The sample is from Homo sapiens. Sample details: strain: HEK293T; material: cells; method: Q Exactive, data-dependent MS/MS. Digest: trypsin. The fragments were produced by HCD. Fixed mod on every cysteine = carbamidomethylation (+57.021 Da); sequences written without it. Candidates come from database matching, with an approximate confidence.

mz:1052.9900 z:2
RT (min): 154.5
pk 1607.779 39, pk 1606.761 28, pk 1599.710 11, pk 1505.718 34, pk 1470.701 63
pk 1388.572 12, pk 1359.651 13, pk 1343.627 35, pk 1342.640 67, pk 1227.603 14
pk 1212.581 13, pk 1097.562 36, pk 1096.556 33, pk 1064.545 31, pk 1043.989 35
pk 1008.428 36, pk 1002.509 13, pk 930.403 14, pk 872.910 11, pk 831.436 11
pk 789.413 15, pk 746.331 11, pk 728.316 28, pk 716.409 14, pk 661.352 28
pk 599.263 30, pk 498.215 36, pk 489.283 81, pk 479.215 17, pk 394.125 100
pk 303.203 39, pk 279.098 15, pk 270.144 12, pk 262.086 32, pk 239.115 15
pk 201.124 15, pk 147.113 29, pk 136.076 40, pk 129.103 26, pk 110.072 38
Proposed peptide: TCVHTFFDHQDQVWGVK with an M+1 precursor
Est. probability: 90%
PTMs: only the fixed ones
Molecular formula: C95H134N26O27S
Calculated monoisotopic mass: 2102.9632 Da
Source protein: Superkiller complex protein 8 (SKIC8, Q9GZS3)
Protein positions: 265-281
Neutral mass: 2103.965 Da (M+1 peak)
Residues the ladder does not order: T1-C2, V3-H4, F7-D8, H9-Q10, Q12-V13, G15-V16
Fragment assignments:
ion	m/z
imm H	110.07
y1-H2O+	129.10
y1+	147.11
internal-HT	239.12
b2+	262.09
y3+	303.20
y4+	489.28
b4+	498.22
b5+	599.26
y6+	716.41
b6-H2O+	728.32
b6+	746.33
y7+	831.44
b8+	1008.43
y9+	1096.56
y9+ isotope	1097.56
b11+	1388.57
y12+	1505.72
y13+	1606.76